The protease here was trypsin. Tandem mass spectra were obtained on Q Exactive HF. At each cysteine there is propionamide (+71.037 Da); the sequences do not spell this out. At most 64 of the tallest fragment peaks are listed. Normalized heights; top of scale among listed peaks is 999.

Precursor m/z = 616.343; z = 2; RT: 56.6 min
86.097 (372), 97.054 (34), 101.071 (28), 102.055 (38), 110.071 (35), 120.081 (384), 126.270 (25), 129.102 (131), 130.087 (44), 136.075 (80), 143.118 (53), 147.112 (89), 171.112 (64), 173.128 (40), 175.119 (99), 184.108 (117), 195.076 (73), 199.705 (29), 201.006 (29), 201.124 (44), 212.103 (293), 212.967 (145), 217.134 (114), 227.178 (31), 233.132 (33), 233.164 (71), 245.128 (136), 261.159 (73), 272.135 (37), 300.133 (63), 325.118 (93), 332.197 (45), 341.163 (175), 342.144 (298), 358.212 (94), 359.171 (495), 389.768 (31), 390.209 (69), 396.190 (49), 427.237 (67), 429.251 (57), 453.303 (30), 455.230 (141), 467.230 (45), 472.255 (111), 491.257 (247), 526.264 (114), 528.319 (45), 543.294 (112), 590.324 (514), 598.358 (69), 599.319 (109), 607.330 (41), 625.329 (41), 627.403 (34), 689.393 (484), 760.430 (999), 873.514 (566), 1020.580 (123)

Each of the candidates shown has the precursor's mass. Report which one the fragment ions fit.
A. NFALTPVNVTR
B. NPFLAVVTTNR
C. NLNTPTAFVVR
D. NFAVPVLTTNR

Candidate B, NPFLAVVTTNR. Looking at matched b and y ions, we get 1 for A, 12 for B, 1 for C and 3 for D.

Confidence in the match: 0.99
Peak annotations: 760.430 [y7]; 873.514 [y8]; 590.324 [y5]; 359.171 [b3]; 689.393 [y6]; 120.081 [imm(F)]; 86.097 [imm(L/I)]; 342.144 [b3-17]; 212.103 [b2]; 491.257 [y4]; 341.163 [b3-18]; 455.230 [b4-17]; 245.128 [int(PF)]; 1020.580 [y9]; 184.108 [a2]; 526.264 [b5-17]; 217.134 [int(PF-28)]; 543.294 [b5]; 472.255 [b4]; 175.119 [y1]; 358.212 [int(PFL)]; 261.159 [int(FL)]; 195.076 [b2-17]; 233.164 [int(FL-28)]; 390.209 [y3]; 171.112 [int(AV)]; 429.251 [int(PFLA)]; 143.118 [int(AV-28)]; 528.319 [int(PFLAV)]; 332.197 [int(FLA)]; 201.124 [int(VT)]; 625.329 [b6-17]; 173.128 [int(VT-28)]; 272.135 [y2-17]